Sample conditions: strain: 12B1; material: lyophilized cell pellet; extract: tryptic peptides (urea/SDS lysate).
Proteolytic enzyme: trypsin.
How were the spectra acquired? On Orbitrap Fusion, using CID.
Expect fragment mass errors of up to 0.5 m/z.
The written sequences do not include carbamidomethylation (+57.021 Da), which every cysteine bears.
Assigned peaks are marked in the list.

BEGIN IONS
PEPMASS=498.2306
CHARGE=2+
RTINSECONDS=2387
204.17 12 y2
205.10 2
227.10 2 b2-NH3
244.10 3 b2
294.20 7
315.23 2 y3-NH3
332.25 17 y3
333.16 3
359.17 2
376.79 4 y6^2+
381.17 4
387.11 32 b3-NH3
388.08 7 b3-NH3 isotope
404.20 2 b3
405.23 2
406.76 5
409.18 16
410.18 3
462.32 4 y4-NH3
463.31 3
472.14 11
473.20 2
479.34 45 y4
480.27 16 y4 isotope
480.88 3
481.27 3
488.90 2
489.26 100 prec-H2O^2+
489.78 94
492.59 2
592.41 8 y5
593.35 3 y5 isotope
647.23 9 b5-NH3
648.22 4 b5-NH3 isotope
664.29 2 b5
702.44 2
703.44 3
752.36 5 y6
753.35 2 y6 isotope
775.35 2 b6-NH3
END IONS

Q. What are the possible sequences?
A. QDCIFQGK, 99%

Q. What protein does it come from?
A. Small ribosomal subunit protein uS17 (AB1Y20_013317, A0AB34IKV7), residues 19 to 26.